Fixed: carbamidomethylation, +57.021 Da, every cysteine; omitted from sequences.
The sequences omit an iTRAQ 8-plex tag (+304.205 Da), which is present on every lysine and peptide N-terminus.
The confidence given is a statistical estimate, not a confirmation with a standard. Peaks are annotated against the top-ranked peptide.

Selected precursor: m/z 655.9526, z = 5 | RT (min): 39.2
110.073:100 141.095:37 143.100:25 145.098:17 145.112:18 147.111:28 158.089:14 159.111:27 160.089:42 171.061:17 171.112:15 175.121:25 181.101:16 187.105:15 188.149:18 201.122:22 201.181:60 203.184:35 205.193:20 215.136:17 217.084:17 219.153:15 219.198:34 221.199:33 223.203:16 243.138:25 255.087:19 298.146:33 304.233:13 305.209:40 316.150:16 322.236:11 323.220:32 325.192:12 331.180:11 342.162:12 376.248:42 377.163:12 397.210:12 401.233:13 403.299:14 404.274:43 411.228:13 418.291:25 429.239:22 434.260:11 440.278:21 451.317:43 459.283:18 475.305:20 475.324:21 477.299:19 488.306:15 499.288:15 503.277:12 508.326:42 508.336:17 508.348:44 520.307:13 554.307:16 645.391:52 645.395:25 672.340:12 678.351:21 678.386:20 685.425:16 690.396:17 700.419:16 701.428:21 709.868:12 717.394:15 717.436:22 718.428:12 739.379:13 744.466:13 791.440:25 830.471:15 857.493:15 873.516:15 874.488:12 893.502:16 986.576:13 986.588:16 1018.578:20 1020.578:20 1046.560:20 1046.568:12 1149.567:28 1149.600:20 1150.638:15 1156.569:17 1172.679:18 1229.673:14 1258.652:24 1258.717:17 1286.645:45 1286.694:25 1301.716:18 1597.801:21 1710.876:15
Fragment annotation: 110.073 (imm(H)) | 305.209 (cleaved tag) | 316.150 (int VES) | 376.248 (b1+) | 451.317 (y1+) | 459.283 (b2-H2O+) | 477.299 (b2+) | 508.336 (y2+) | 645.395 (y3+) | 678.386 (b4+) | 744.466 (y4+) | 873.516 (y5+) | 874.488 (b6-H2O+) | 986.588 (y6+) | 1020.578 (b7+) | 1149.600 (b8+) | 1172.679 (y8+) | 1286.645 (b9+) | 1301.716 (y9+) | 1597.801 (b12-H2O+) | 1710.876 (b13-H2O+)
Putative IDs: {"ATSNLTQEHMPTLFVESVLEVHGK": "99%"}
Monoisotopic mass: 3274.7481 Da; Explained intensity: 25%; Bond coverage: 14 of 23; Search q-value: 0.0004; Protein: Cullin-2 (Cul2, Q9D4H8); Position in protein: 326-349; Residues whose order the peaks leave open: S3-N4, L5-Q7, M10-V15, S17-V18

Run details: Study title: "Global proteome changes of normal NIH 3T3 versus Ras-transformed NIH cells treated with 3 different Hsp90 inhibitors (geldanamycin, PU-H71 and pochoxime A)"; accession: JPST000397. The specimen is from Mus musculus. Sample details: material: cultured fibroblast cells; time: 24 h treatment; medium: DMEM with 10% fetal bovine serum; mixed in run: normal NIH-3T3 and Ras-transformed NIH-3T3 cells treated with vehicle (DMSO), geldanamycin, PU-H71 or pochoxime A. The enzyme used for digestion was trypsin. Note that the instrument was TripleTOF 5600.